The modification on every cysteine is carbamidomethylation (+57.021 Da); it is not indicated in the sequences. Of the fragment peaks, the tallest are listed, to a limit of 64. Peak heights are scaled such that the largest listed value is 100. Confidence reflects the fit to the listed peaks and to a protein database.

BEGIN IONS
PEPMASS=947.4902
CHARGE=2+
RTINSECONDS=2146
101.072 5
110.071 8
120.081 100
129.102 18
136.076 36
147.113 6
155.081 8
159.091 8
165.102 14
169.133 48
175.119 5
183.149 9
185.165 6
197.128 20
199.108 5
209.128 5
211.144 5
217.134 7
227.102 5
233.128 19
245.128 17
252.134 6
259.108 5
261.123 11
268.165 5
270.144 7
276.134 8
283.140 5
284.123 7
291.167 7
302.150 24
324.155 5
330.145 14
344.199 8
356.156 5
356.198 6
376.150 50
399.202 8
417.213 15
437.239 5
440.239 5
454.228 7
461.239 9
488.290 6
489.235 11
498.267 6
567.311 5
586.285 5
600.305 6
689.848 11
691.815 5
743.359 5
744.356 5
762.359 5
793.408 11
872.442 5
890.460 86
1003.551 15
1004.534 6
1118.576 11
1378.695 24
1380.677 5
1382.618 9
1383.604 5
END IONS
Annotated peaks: y1 147.113, y3 291.167, y4 454.228, y5 567.311, y7 793.408, y8 890.460, y9 1003.551, y10 1118.576, y12 1378.695, y12^2+ 689.848, b4 417.213, y1-H2O 129.102, y8-H2O 872.442, b2-H2O 155.081, b3-H2O 302.150, b4-H2O 399.202, b5-H2O 498.267, int(PV-CO) 169.133, int(LP-CO) 183.149, int(PV) 197.128, int(PE-CO) 199.108, int(LP) 211.144, int(FP-CO) 217.134, int(PE) 227.102, int(PY-CO) 233.128, int(FP) 245.128, int(PY) 261.123, int(PPE) 324.155, int(FPV) 344.199, int(PYD) 376.150, int(LPPE) 437.239, int(PYDL) 489.235, int(PYDLP) 586.285, int(PPELY) 600.305, Imm-F 120.081, Imm-Y 136.076
Peptide call: ATFPVPYDLPPELYGSK (0.99)
Modifications: none
Chemical formula: C91H132N18O26
Calculated mass: 1892.9560 Da
Mass error: +5.2 ppm
Organism: Homo sapiens
Precursor neutral mass: 1892.966 Da
Peptide ends: one end was not made by the enzyme
Order not fixed by the main ion series: A1-P4, P6-Y7, P11-E12, G15-S16

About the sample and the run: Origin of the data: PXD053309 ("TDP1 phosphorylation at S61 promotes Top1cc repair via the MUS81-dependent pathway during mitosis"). Sample organism: Homo sapiens. Anti-FLAG immunoprecipitation of FLAG-TDP1 from MCF-7 cells; gel band reduced (TCEP), alkylated (iodoacetamide), in-gel trypsin digestion, C18 cleanup; label-free LC-MS/MS on a Q Exactive. Proteins were digested with trypsin. Fragmentation was carried out by HCD, with Q Exactive as the instrument.